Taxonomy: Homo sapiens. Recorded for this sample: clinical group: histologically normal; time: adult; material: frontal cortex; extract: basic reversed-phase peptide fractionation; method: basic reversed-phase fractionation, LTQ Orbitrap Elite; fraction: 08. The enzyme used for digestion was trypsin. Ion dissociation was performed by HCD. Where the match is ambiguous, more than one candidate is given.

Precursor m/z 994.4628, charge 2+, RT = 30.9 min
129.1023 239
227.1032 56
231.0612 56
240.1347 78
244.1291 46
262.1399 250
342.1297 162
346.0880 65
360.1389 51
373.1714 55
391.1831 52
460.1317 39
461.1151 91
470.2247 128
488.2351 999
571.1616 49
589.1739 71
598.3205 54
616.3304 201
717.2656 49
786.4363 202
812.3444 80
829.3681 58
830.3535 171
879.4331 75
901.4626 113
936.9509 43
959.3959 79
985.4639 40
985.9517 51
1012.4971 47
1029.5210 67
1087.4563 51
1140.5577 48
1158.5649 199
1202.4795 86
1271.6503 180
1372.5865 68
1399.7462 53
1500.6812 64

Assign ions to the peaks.
262.1399 y(2) +DK
391.1831 y(3) +E
488.2351 y(4) +P
616.3304 y(5) +K
786.4363 y(7) +GI
901.4626 y(8) +D
1029.5210 y(9) +Q
1158.5649 y(10) +E
1271.6503 y(11) +I
1399.7462 y(12) +K
879.4331 y(15)++ +DDQ
936.9509 y(16)++ +D
231.0612 b(2) +N[+0.9840]D
346.0880 b(3) +D
461.1151 b(4) +D
589.1739 b(5) +Q
717.2656 b(6) +K
830.3535 b(7) +I
959.3959 b(8) +E
1087.4563 b(9) +Q
1202.4795 b(10) +D
1372.5865 b(12) +GI
1500.6812 b(13) +K
129.1023 y(1)-H2O
244.1291 y(2)-H2O
373.1714 y(3)-H2O
470.2247 y(4)-H2O
598.3205 y(5)-H2O
1012.4971 y(9)-NH3
1140.5577 y(10)-H2O
571.1616 b(5)-H2O
812.3444 b(7)-H2O
985.9517 precursor-NH3++
227.1032 int. PE
342.1297 int. PED

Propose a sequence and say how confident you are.
N[+0.9840]DDDQKIEQDGIKPEDK (99%)

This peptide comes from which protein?
Neuromodulin (GAP43, P17677), residues 14 to 30.

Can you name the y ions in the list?
y2, y3, y4, y5, y7, y8, y9, y10, y11, y12, y15 and y16.

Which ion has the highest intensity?
The ion at m/z 488.2351 is y(4), corresponding to the last 4 residues (PEDK), charge 1+.

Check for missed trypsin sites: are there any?
Missed sites: 1, after K6.